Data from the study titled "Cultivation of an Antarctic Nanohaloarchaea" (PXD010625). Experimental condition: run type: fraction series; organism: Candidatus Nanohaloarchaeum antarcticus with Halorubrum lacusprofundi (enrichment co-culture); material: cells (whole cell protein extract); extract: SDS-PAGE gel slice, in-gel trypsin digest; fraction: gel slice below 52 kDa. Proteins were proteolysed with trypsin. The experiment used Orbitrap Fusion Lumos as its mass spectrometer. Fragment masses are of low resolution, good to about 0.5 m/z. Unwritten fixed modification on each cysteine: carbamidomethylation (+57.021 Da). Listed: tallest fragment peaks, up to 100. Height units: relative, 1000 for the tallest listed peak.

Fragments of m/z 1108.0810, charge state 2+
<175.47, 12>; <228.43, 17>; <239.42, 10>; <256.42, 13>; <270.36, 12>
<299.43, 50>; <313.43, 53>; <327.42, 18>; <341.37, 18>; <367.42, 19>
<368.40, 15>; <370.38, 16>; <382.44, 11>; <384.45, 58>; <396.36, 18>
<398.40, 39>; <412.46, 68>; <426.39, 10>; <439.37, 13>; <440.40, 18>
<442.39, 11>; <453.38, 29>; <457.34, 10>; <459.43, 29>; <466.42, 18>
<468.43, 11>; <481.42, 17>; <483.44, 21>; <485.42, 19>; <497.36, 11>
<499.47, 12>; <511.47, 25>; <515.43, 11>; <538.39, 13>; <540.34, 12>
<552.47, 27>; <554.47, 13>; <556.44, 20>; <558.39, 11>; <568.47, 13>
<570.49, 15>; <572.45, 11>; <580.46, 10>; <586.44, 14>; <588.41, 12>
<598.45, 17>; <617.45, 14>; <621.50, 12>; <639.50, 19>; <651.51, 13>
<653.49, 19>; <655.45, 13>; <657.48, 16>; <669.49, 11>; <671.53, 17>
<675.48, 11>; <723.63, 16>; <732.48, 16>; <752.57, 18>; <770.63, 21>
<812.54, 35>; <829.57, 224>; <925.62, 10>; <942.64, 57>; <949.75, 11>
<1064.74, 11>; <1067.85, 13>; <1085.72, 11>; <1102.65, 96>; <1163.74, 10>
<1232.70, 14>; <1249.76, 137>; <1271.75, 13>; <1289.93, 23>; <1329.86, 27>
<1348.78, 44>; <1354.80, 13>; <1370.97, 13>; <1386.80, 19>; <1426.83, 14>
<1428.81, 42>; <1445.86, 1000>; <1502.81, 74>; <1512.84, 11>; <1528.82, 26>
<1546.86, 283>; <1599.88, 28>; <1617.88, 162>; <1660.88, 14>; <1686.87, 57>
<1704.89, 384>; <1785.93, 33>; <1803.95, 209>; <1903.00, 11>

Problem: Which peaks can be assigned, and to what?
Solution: 1445.86: y13 | 1704.89: y16 | 1546.86: y14 | 829.57: y8 | 1803.95: y17 | 1617.88: y15 | 1249.76: y11 | 1102.65: y10 | 412.46: b5 | 384.45: a5 | 942.64: y9 | 1686.87: y16-H2O | 313.43: b4 | 1348.78: y12 | 1428.81: y13-NH3 | 812.54: y8-NH3 | 1785.93: y17-H2O | 459.43: y4 | 1599.88: y15-H2O | 1528.82: y14-H2O | 511.47: b6 | 770.63: b9 | 483.44: a6

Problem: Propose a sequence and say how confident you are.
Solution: {"AIAGVVSATPVFCLPGSENAVR": 0.99}

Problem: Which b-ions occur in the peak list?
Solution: b4, b5, b6 and b9.

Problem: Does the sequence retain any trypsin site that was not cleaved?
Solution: Missed sites: 0.